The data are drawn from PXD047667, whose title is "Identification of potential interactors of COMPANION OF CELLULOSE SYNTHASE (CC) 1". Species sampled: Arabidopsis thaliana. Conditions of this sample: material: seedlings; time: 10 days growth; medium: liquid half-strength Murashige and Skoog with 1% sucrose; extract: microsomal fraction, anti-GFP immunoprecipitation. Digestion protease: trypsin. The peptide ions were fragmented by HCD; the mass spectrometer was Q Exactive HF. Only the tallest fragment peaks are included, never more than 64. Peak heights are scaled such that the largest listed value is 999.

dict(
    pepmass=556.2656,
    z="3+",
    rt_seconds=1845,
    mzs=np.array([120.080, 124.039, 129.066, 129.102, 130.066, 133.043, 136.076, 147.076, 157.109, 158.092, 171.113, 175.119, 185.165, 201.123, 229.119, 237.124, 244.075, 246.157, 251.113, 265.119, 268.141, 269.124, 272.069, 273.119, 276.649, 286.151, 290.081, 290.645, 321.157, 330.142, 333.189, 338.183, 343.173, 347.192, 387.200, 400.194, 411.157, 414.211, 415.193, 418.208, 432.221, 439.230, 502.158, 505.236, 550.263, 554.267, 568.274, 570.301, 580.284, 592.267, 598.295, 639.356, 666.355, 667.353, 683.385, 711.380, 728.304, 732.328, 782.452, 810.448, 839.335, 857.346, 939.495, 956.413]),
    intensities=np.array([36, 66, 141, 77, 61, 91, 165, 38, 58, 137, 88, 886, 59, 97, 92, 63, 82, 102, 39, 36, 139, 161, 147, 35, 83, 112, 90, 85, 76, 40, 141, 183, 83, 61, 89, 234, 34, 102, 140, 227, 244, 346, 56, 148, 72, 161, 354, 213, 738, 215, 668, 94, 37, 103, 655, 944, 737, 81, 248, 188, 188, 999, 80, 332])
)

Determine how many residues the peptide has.
14 residues.

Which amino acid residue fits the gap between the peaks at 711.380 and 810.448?
Observed difference: 99.068. Matching residue: valine (V). Residue mass: 99.068.

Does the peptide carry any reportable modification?
Yes, the peptide bears carbamidomethylation on C10.

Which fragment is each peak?
y1+: 175.119
y2+: 338.183
y3+: 439.230
y4+: 568.274
y5+: 728.304
y6+: 857.346
y7+: 956.413
b3+: 343.173
b4+: 400.194
b6+: 598.295
b7+: 711.380
b8+: 810.448
b9+: 939.495
b10++: 550.263
y1-H2O+: 157.109
y1-NH3+: 158.092
y2-NH3+: 321.157
y6-H2O+: 839.335
b6-H2O+: 580.284
b6-H2O++: 290.645
b7-H2O++: 347.192
a6+: 570.301
a7+: 683.385
a8+: 782.452
int(VE-CO): 201.123
int(VE): 229.119
int(TY-CO): 237.124
int(TY): 265.119
int(EC[Carbamidomethyl]-H2O): 272.069
int(EC[Carbamidomethyl]): 290.081
immonium C(cam): 133.043
immonium Y: 136.076

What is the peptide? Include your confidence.
RGEGPTLVEC[Carbamidomethyl]ETYR (99%)

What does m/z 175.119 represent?
Identity of m/z 175.119: y1+ - the last residue (R), charge 1+.